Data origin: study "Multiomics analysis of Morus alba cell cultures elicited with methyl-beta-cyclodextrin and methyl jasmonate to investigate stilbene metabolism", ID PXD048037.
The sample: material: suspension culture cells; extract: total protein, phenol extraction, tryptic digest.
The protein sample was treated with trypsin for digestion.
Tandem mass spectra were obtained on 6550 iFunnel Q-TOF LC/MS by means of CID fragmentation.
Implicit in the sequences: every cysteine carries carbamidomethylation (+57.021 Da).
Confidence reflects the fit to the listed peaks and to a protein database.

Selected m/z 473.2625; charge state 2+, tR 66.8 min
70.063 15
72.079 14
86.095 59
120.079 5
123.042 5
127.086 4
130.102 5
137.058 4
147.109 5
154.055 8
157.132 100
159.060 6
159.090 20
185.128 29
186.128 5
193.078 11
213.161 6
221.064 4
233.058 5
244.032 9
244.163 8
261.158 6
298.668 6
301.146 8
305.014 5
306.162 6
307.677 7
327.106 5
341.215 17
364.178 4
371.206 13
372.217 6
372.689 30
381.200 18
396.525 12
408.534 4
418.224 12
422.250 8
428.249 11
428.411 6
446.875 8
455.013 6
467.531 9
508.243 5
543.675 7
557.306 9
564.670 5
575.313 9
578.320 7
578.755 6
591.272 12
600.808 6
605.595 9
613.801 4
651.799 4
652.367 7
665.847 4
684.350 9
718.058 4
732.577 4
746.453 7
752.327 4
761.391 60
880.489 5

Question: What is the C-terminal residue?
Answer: Lysine, i.e. K.

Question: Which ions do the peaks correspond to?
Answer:
147.109: y(1) +K
244.163: y(2) +P
341.215: y(3) +P
428.249: y(4) +S
575.313: y(5) +F
761.391: y(6) +W
381.200: y(6)²⁺
185.128: b(2) +AL
371.206: b(3) +W
557.306: y(5)-H2O
372.689: y(6)-NH3²⁺
684.350: b(6)-H2O
157.132: a(2)
70.063: imm(P)
86.095: imm(L/I)
120.079: imm(F)
159.090: imm(W)

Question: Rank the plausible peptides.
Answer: ALWFSPPK
Estimated confidence: high

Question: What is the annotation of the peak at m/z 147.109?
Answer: The peak at m/z 147.109 is y(1): the last residue (K), charge 1+.

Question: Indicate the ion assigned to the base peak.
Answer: The ion observed at m/z 157.132 is a(2). It represents the first 2 residues (AL), charge 1+, minus CO.

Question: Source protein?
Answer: 2-oxoadipate dioxygenase/decarboxylase (L484_021088, W9R1L8, Morus notabilis), residues 111 to 118.